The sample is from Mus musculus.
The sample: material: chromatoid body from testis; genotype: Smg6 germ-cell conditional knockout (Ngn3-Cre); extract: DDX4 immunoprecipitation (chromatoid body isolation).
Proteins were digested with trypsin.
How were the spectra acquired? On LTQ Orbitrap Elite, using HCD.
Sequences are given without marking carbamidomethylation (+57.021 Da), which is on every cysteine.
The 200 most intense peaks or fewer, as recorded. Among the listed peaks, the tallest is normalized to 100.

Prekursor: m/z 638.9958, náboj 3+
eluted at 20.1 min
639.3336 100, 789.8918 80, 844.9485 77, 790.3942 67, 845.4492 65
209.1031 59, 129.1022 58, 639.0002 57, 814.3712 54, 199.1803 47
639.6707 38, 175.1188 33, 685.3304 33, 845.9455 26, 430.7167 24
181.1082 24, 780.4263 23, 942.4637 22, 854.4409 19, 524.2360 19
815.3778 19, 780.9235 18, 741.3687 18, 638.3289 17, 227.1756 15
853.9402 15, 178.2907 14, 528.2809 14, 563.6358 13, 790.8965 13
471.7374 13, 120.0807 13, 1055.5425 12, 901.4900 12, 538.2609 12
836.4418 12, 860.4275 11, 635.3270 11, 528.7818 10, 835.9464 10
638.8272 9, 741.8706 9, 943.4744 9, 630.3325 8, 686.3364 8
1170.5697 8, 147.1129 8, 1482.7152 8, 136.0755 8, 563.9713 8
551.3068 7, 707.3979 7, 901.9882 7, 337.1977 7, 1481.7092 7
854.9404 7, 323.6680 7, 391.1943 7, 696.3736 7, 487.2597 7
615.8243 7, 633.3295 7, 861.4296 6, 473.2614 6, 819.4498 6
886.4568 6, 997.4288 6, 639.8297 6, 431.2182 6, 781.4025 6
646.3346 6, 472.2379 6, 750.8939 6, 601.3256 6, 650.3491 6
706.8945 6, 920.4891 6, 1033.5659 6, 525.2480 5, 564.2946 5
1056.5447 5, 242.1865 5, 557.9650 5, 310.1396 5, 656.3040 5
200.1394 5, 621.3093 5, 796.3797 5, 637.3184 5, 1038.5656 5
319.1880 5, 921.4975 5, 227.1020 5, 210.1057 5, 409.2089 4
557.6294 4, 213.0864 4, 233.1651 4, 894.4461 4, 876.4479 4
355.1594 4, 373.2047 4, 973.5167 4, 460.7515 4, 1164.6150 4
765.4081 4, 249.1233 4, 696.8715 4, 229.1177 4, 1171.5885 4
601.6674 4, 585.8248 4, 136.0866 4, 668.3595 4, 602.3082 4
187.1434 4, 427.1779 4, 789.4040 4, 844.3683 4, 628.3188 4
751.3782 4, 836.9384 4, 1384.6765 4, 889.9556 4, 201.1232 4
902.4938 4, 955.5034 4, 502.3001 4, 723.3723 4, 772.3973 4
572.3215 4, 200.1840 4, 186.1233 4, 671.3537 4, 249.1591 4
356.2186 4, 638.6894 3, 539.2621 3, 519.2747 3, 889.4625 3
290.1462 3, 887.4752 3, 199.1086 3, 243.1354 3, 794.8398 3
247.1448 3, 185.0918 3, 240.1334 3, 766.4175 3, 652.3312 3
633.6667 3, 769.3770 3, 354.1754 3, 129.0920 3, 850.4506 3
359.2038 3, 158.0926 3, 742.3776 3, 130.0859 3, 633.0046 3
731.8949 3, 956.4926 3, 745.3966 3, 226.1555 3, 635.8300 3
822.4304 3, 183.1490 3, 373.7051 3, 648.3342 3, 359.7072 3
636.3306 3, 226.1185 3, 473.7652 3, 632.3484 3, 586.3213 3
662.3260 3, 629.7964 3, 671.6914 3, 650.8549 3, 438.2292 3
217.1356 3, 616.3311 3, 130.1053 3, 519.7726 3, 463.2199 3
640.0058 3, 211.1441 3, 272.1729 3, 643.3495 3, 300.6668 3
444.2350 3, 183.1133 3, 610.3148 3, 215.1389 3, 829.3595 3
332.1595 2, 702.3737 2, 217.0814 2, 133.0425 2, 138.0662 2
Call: HAKPPDVDLKEFFTDR - high
Modifications: none; Formula: C87H131N23O26; Calculated monoisotopic mass: 1913.9636 Da; Matched intensity: 45%; From protein: Calmegin (Clgn, P52194); Order taken from the database: none
Assignments:
- 120.0807: immonium F
- 158.0926: y1-NH3
- 175.1188: y1
- 181.1082: a2
- 185.0918: internal PD-CO
- 200.1394: internal AK
- 201.1232: internal DL-CO
- 209.1031: b2
- 210.1057: b2 M+1
- 213.0864: internal PD
- 217.0814: internal TD
- 226.1555: internal KP
- 229.1177: internal DL
- 242.1865: internal LK
- 249.1233: internal FT
- 290.1462: y2
- 310.1396: internal PPD
- 319.1880: b3-H2O
- 323.6680: b6^2
- 337.1977: b3
- 373.2047: b7^2
- 373.7051: b7^2 M+1
- 391.1943: y3
- 409.2089: internal PPDV
- 430.7167: b8^2
- 431.2182: b8^2 M+1
- 463.2199: y7-NH3^2
- 471.7374: y7^2
- 472.2379: y7^2 M+1
- 487.2597: b9^2
- 519.2747: y8-H2O^2
- 519.7726: y8-H2O^2 M+1
- 524.2360: internal PPDVD
- 528.2809: y8^2
- 528.7818: y8^2 M+1
- 538.2609: y4
- 539.2621: y4 M+1
- 551.3068: b10^2
- 615.8243: b11^2
- 616.3311: b11^2 M+1
- 628.3188: b6-H2O
- 635.3270: y10^2
- 635.8300: y10^2 M+1
- 636.3306: y10^2 M+2
- 637.3184: internal PPDVDL
- 646.3346: b6
- 668.3595: internal PDVDLK
- 685.3304: y5
- 686.3364: y5 M+1
- 741.3687: y12^2
- 741.8706: y12^2 M+1
- 742.3776: y12^2 M+2
- 745.3966: b7
- 789.8918: y13^2
- 790.3942: y13^2 M+1
- 790.8965: y13^2 M+2
- 814.3712: y6
- 815.3778: y6 M+1
- 853.9402: y14^2
- 854.4409: y14^2 M+1
- 854.9404: y14^2 M+2
- 860.4275: b8
- 861.4296: b8 M+1
- 889.4625: y15^2
- 942.4637: y7
- 943.4744: y7 M+1
- 955.5034: b9-H2O
- 956.4926: b9-NH3
- 973.5167: b9
- 1055.5425: y8
- 1056.5447: y8 M+1
- 1170.5697: y9
- 1384.6765: y11
- 1481.7092: y12
- 1482.7152: y12 M+1